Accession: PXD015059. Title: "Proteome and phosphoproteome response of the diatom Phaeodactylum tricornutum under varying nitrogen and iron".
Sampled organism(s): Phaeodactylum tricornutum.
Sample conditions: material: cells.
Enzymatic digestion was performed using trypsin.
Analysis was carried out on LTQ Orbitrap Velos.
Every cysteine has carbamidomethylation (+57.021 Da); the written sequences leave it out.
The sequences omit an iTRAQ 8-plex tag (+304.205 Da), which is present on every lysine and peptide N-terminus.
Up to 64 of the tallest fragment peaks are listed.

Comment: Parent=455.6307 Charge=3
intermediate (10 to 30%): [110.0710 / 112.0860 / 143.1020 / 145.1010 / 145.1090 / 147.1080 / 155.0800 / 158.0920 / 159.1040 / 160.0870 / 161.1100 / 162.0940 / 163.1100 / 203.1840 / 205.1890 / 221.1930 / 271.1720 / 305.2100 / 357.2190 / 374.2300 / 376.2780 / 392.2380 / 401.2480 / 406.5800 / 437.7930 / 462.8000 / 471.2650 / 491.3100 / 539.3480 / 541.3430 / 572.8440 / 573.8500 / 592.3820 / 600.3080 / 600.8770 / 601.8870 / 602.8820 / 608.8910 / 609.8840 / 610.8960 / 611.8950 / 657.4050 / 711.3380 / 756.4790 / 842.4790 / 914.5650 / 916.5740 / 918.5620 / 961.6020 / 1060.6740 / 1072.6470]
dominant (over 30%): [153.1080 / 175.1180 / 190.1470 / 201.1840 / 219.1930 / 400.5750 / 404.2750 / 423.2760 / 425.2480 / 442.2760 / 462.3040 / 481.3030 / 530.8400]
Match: VSKPGLR (95%)
Mods: only the fixed ones
Precursor error: -4.3 ppm
Bond coverage: 5 of 6
Source protein: Small ribosomal subunit protein uS8c (rps8, A0T0J2)
Protein positions: 80-86
Species: Phaeodactylum tricornutum
Peak assignments: Imm-R-NH3 (112.09) | y1-NH3 (158.09) | y1 (175.12) | y2-NH3 (271.17) | intact tag (305.21) | a1 (376.28) | b1 (404.28) | y4-NH3 (425.25) | y5++ (437.79) | y4 (442.28) | b3++ (462.30) | y6++ (481.30) | b2 (491.31) | b5-NH3++ (530.84) | b5++ (539.35) | y6 (961.60) | b5-NH3 (1060.67)